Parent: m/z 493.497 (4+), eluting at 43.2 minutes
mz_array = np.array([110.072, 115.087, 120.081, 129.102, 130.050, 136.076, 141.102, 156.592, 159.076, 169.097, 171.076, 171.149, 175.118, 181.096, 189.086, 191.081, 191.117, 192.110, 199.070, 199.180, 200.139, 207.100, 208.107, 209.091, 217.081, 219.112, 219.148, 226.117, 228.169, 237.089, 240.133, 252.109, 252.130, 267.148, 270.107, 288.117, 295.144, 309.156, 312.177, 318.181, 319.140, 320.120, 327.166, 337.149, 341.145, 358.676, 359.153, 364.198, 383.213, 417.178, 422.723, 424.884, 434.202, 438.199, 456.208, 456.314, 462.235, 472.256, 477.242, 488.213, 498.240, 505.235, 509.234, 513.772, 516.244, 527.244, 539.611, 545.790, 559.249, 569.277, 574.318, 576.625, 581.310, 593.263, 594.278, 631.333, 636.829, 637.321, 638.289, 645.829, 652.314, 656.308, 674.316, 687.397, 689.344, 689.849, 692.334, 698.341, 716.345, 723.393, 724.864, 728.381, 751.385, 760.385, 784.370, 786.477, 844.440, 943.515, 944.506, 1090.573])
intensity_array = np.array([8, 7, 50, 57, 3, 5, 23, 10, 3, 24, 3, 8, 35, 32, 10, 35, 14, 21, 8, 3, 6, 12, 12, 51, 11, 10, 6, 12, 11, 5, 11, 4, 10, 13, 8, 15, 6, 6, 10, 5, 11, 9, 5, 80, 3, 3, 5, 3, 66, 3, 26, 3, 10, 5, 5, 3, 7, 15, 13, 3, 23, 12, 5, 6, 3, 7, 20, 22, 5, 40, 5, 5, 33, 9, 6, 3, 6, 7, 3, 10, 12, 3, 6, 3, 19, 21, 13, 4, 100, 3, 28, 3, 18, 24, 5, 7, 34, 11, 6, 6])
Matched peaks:
- 175.118: y1 +R
- 312.177: y2 +H
- 156.592: y2++
- 383.213: y3 +A
- 192.110: y3++
- 498.240: y4 +D
- 569.277: y5 +A
- 716.345: y6 +F
- 358.676: y6++
- 844.440: y7 +K
- 422.723: y7++
- 943.515: y8 +V
- 472.256: y8++
- 1090.573: y9 +F
- 545.790: y9++
- 364.198: y9+++
- 581.310: y10++ +A
- 645.829: y11++ +E
- 689.344: y12++ +S
- 724.864: y13++ +A
- 760.385: y14++ +A
- 539.611: y15+++ +P
- 698.341: y6-H2O
- 636.829: y11-H2O++
- 637.321: y11-NH3++
- 751.385: y14-H2O++
- 209.091: b2-H2O
- 337.149: b3-H2O
- 434.202: b4-H2O
- 505.235: b5-H2O
- 327.166: a3
- 141.102: internal PA-CO
- 159.076: internal AS
- 169.097: internal PA
- 189.086: internal SE-CO
- 191.117: internal AF-CO
- 199.070: internal SE-H2O
- 217.081: internal SE
- 219.112: internal AF
- 226.117: internal PQ
- 228.169: internal VK
- 240.133: internal PAA
- 270.107: internal ASE-H2O
- 288.117: internal ASE
- 318.181: internal AFV
- 359.153: internal AASE
- 456.208: internal PAASE
- 462.235: internal KFAD
- 527.244: internal PAASEA
- 110.072: imm. H
- 120.081: imm. F
- 689.849: y12++ isotope
Peptide call: EPQPAASEAFVKFADAHR (99%)
Chemical formula: C88H131N25O27; Share of listed intensity explained: 72%; Measured neutral mass: 1969.959 Da

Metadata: The sample comes from Homo sapiens. Peptides were generated by digestion with trypsin. Fragmentation was carried out by HCD.